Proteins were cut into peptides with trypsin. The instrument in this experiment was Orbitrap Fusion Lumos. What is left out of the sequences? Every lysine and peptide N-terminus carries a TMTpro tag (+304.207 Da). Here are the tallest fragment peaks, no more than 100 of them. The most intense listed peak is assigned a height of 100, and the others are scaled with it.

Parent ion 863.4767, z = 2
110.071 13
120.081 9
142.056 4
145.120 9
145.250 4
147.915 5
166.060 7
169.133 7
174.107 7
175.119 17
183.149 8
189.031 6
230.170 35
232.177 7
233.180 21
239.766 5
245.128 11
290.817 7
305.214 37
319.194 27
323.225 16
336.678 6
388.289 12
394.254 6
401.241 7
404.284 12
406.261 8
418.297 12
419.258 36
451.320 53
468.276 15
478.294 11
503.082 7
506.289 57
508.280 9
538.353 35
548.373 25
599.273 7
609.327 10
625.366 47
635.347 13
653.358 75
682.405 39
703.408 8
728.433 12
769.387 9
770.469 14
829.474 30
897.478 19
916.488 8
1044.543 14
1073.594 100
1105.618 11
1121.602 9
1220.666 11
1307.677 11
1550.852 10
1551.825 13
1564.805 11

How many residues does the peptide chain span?
Length: 10 residues.

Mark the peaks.
451.320 y1; 538.353 y2; 682.405 y4; 829.474 y5; 1073.594 y7; 1220.666 y8; 419.258 b1; 506.289 b2; 653.358 b3; 897.478 b5; 1044.543 b6; 635.347 b3-H2O; 478.294 a2; 625.366 a3; 245.128 FP internal; 120.081 imm F; 305.214 tag ion

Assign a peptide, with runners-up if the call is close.
NSFPFFGSSK
Probability correct: 0.99

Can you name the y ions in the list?
y1, y2, y4, y5, y7 and y8.

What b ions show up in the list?
b1, b2, b3, b5 and b6.

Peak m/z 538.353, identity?
The m/z 538.353 peak is y2, meaning the last 2 residues (SK), charge 1+.